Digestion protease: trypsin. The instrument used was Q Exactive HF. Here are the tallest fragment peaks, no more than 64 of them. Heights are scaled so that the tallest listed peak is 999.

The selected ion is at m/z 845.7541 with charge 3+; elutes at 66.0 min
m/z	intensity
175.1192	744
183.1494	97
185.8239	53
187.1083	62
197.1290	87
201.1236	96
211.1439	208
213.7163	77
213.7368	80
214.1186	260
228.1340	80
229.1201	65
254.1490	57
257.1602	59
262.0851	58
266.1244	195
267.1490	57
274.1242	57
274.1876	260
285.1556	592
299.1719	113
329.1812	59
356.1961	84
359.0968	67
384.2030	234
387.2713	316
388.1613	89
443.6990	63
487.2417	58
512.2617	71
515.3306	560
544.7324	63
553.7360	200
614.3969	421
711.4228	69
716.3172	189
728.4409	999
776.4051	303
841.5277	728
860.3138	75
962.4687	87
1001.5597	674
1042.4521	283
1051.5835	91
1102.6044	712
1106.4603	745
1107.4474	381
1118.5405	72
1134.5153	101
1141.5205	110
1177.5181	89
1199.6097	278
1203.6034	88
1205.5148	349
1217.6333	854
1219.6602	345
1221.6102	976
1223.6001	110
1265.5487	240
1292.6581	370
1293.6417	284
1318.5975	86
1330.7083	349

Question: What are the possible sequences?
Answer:
  FVHQGM[Oxidation]TSSDVLDTC[Carbamidomethyl]LNVQLVR, 0.90

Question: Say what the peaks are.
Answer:
175.1192 y1
274.1876 y2
387.2713 y3
515.3306 y4
614.3969 y5
728.4409 y6
841.5277 y7
1001.5597 y8
1102.6044 y9
1217.6333 y10
1330.7083 y11
384.2030 b3
512.2617 b4
716.3172 b6
1106.4603 b10
553.7360 b10^2
1205.5148 b11
1318.5975 b12
257.1602 y2-NH3
711.4228 y6-NH3
1199.6097 y10-H2O
443.6990 b8-H2O^2
1042.4521 b10-CH4SO
544.7324 b10-H2O^2
1141.5205 b11-CH4SO
201.1236 int(LD-CO)
214.1186 int(NV)
228.1340 int(LN)
229.1201 int(LD)
262.0851 int(TC[Carbamidomethyl])
266.1244 int(HQ)
274.1242 int(C[Carbamidomethyl]L)